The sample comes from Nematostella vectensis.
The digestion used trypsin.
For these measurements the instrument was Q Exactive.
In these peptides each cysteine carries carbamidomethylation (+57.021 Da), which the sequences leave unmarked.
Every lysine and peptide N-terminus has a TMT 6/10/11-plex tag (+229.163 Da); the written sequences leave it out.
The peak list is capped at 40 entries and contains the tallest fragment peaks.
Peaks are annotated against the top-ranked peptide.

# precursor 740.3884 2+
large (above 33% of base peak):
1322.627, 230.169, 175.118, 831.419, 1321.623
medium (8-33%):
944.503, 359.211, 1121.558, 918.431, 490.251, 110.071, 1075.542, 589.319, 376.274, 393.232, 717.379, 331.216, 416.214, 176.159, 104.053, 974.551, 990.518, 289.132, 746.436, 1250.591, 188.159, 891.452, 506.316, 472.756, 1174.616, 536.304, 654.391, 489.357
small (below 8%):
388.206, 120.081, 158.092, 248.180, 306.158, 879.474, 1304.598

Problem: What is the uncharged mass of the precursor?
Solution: M = (m/z − 1.00728) × 2 = 1478.762 Da.

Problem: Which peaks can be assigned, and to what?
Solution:
m/z 175.118: y1
m/z 306.158: y2
m/z 891.452: y7
m/z 990.518: y8
m/z 1121.558: y9
m/z 359.211: b1
m/z 490.251: b2
m/z 589.319: b3
m/z 717.379: b4
m/z 831.419: b5
m/z 944.503: b6
m/z 1075.542: b7
m/z 1174.616: b8
m/z 158.092: y1-NH3
m/z 289.132: y2-NH3
m/z 331.216: a1
m/z 104.053: imm. M
m/z 230.169: intact tag

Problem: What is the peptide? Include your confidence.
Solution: EMVQNLMVMR [0.99]

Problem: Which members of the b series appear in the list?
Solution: b1, b2, b3, b4, b5, b6, b7 and b8.

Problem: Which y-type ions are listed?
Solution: y1, y2, y7, y8 and y9.

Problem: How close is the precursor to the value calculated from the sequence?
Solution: Using the theoretical m/z of 740.3878, one obtains an error of +0.8 ppm.

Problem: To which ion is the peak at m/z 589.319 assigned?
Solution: The peak at m/z 589.319 is b3: the first 3 residues (EMV), charge 1+.